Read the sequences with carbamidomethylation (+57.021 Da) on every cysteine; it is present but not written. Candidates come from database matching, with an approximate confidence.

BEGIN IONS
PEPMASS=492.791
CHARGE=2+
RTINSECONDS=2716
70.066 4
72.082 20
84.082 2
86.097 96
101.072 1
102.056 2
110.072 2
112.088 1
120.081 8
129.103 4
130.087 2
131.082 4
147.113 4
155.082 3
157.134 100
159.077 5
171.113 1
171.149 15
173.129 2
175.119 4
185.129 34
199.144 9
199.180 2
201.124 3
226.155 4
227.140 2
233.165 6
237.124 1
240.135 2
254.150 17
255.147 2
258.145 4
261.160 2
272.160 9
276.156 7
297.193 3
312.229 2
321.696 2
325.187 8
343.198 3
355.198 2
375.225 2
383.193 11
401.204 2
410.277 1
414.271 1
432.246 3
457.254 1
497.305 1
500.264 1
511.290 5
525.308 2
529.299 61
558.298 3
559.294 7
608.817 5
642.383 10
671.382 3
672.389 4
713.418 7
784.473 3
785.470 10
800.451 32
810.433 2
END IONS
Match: ALSALPGVEK - firm
Formula: C44H77N11O14; Share of listed intensity explained: 80%; Cleavages seen: 8 of 9; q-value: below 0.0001; Residues whose order the peaks leave open: A1-L2
Matched peaks: 157.134 = a2, 86.097 = immonium L/I, 529.299 = y5, 185.129 = b2, 800.451 = y8, 72.082 = immonium V, 254.150 = b3-18, 383.193 = int PGVE, 642.383 = y6, 272.160 = b3, 325.187 = b4-18, 276.156 = y2, 713.418 = y7, 511.290 = y5-18, 159.077 = int SA, 258.145 = y2-18, 70.066 = immonium P, 131.082 = int SA-28, 129.103 = y1-18, 147.113 = y1, 432.246 = y4, 155.082 = int PG, 343.198 = b4, 201.124 = int LS, 84.082 = immonium K-17, 173.129 = int LS-28, 102.056 = immonium E, 130.087 = y1-17, 375.225 = y3, 321.696 = y6^2

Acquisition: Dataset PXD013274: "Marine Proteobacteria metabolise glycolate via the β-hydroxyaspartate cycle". Sample species: Paracoccus denitrificans PD1222. The protease used was trypsin. The experiment used Q Exactive as its mass spectrometer.